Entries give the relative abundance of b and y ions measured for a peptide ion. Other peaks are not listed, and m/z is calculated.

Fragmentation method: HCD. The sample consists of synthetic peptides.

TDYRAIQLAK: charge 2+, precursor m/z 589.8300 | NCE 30
147.11 22 y1
217.08 3 b2
218.15 18 y2
331.23 7 y3
360.69 2 b6++
424.72 16 b7++
459.29 3 y4
481.26 5 b8++
481.79 100 y8++
536.25 2 b4
539.31 2 y9++
607.28 2 b5
643.41 2 y6
720.37 9 b6
848.43 26 b7
961.51 18 b8
1032.55 20 b9

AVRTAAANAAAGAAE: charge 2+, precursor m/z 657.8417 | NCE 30
148.06 29 y1
171.11 2 b2
219.10 61 y2
290.13 7 y3
327.21 2 b3
347.16 14 y4
378.21 18 b8++
413.73 100 b9++
418.19 12 y5
449.25 85 b10++
484.77 53 b11++
489.23 4 y6
499.30 8 b5
513.28 79 b12++
548.80 13 b13++
570.34 5 b6
641.37 7 b7
755.42 16 b8
826.45 24 b9
897.49 37 b10
968.53 33 b11
1025.55 20 b12
1096.59 33 b13
1167.62 3 b14

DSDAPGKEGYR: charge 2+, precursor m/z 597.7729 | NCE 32
175.12 7 y1
203.07 13 b2
318.09 51 b3
338.18 3 y2
389.13 12 b4
395.20 12 y3
403.71 66 y7++
439.23 37 y8++
496.74 9 y9++
524.25 13 y4
540.26 20 y10++
652.34 5 y5
709.36 16 y6
806.42 100 y7
877.45 8 y8
992.48 8 y9

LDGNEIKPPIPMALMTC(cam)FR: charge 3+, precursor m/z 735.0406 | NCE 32
175.12 13 y1
229.12 19 b2
286.14 6 b3
322.19 6 y2
400.18 4 b4
414.20 7 y6++
434.23 4 b8++
482.76 8 b9++
529.23 22 b5
563.76 36 y9++
583.27 38 y4
642.31 16 b6
714.31 52 y5
717.36 52 y12++
770.40 8 b7
781.41 12 y13++
827.39 47 y6
867.46 9 b8
898.43 94 y7
902.47 3 y15++
959.49 4 y16++
964.51 8 b9
1029.47 40 y8
1045.52 7 y18++
1077.59 33 b10
1126.52 100 y9
1239.60 5 y10
1336.66 10 y11
1433.71 33 y12

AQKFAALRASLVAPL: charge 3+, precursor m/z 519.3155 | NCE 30
132.10 4 y1
200.10 10 b2
229.15 100 y2
300.19 8 y3
328.20 2 b3
475.27 3 b4
522.80 6 b10++
546.30 2 b5
579.34 16 b11++
614.87 13 y12++
617.34 1 b6
628.88 19 b12++
664.40 20 b13++
1157.68 3 b11

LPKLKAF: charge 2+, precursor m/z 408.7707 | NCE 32
166.09 39 y1
211.14 6 b2
237.12 8 y2
303.70 4 y5++
339.24 17 b3
352.23 100 y6++
365.22 21 y3
452.32 3 b4
478.30 27 y4
580.42 2 b5
606.40 40 y5
651.46 2 b6
703.45 31 y6

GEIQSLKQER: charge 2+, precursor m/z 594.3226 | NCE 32
175.12 15 y1
187.07 24 b2
300.16 19 b3
304.16 6 y2
380.72 6 y6++
428.21 2 b4
432.22 21 y3
444.75 25 y7++
501.29 63 y8++
515.25 4 b5
560.32 33 y4
565.81 8 y9++
673.40 25 y5
760.43 100 y6
884.48 4 b8
888.49 66 y7
1001.57 17 y8
1013.53 2 b9

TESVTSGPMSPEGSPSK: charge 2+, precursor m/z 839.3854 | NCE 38
147.11 10 y1
231.10 90 b2
234.14 17 y2
318.13 50 b3
331.20 73 y3
417.20 2 b4
418.23 16 y4
475.25 33 y5
508.74 2 y10++
518.25 2 b5
604.29 5 y6
701.35 100 y7
788.38 41 y8
919.42 11 y9
1016.47 37 y10
1073.49 40 y11
1074.48 15 b11
1160.53 30 y12
1261.57 29 y13
1447.67 3 y15